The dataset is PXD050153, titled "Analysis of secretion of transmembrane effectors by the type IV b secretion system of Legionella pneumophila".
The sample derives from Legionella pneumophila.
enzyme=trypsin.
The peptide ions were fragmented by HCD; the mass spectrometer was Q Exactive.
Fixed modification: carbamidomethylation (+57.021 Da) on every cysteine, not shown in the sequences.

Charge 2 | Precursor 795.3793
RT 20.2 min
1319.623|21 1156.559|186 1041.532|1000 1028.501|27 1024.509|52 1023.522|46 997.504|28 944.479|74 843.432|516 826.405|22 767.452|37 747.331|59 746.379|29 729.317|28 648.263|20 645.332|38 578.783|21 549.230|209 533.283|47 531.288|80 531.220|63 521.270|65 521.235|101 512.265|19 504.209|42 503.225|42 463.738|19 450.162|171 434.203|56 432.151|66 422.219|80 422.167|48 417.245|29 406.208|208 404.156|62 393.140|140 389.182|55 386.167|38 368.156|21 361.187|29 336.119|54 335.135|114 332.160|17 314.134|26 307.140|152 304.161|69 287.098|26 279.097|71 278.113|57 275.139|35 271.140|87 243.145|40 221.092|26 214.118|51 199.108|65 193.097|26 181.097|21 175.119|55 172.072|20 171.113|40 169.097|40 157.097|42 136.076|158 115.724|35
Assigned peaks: -
Sequence: unknown
Measured neutral mass: 1588.744 Da